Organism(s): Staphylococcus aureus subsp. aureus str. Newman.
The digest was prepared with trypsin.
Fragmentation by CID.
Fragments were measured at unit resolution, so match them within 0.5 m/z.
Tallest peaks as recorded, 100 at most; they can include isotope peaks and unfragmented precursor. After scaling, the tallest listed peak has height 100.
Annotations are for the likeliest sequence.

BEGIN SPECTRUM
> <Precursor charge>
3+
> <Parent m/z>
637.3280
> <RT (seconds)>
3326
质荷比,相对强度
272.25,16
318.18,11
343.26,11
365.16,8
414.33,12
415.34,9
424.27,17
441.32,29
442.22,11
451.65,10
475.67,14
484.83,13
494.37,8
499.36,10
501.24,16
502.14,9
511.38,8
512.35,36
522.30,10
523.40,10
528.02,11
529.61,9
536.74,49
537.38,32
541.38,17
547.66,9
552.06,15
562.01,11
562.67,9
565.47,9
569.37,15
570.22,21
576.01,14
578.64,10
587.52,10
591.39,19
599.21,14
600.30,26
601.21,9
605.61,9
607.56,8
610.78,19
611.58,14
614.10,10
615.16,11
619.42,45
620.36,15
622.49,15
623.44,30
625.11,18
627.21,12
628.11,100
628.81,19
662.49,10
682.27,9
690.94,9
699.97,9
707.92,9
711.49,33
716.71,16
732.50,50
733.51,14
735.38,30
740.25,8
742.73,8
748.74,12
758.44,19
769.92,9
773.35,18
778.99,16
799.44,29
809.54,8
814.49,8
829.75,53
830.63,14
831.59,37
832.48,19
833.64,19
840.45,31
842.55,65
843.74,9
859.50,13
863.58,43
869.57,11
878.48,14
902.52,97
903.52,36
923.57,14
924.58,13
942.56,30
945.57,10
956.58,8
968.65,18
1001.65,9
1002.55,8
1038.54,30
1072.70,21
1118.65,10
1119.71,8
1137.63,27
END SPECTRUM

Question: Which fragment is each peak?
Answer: 414.33 = b4; 424.27 = y4-NH3; 441.32 = y4; 442.22 = y4 13C; 484.83 = y9 2+; 494.37 = y5-H2O; 501.24 = b5; 512.35 = y5; 541.38 = y10 2+; 699.97 = b13 2+; 711.49 = y7; 735.38 = b14 2+; 758.44 = b7; 778.99 = b15 2+; 799.44 = y15 2+; 840.45 = y8; 863.58 = y16 2+; 878.48 = b17 2+; 942.56 = b9

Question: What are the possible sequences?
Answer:
- AIQTSQEAIQEAQASQAK(+8) (99%)

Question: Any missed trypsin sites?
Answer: Count: 0.

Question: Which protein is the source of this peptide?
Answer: Uncharacterized protein SAV0385 (SAV0385, P60854), residues 151 to 168.

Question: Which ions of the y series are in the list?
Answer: y4, y5, y7, y8, y9, y10, y15 and y16.

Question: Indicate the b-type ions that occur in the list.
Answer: b4, b5, b7, b9, b13, b14, b15 and b17.